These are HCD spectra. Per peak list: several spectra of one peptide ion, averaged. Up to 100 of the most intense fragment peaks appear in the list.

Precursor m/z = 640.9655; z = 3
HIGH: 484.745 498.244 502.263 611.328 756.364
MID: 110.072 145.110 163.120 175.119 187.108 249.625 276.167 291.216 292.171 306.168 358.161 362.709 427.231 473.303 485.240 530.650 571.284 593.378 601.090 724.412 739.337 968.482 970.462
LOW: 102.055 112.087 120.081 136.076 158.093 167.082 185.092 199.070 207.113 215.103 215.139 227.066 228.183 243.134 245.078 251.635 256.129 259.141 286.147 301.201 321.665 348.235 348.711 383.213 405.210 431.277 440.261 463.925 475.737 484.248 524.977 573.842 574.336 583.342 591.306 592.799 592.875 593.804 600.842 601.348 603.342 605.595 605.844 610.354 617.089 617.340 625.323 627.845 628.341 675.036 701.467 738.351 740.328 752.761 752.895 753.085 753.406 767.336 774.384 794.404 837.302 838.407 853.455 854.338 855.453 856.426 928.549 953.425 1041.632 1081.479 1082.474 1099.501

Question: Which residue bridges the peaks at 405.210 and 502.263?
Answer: A residue mass of 97.053, that of proline (P), matches the observed gap of 97.053.

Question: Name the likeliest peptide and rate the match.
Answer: [+144.1021]-THDILEDVNAS[+79.9663]PETR (confidence 0.99)

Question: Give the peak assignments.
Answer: 102.055 -> immonium E | 110.072 -> immonium H | 112.087 -> immonium R-NH3 | 145.110 -> cleaved tag | 158.093 -> y1-NH3 | 175.119 -> y1 | 187.108 -> int DV-CO | 215.103 -> int DV | 215.139 -> int LE-CO | 227.066 -> int ED-H2O | 243.134 -> int LE | 245.078 -> int ED | 249.625 -> b3++ | 251.635 -> y4++ | 259.141 -> y2-NH3 | 276.167 -> y2 | 286.147 -> y5-H3PO4++ | 306.168 -> b4++ | 321.665 -> y6-H3PO4++ | 358.161 -> int LED | 362.709 -> b5++ | 383.213 -> b2 | 405.210 -> y3 | 427.231 -> b6++ | 475.737 -> b7-H2O++ | 484.248 -> y4-H2O | 484.745 -> b7++ | 485.240 -> y4-NH3 | 498.244 -> b3 | 502.263 -> y4 | 571.284 -> y5-H3PO4 | 583.342 -> a4 | 591.306 -> b9++ | 611.328 -> b4 | 724.412 -> b5 | 756.364 -> y7-H3PO4 | 774.384 -> b13-H3PO4++ | 853.455 -> b6 | 854.338 -> y7 | 968.482 -> b7 | 970.462 -> y9-H3PO4 | 1099.501 -> y10-H3PO4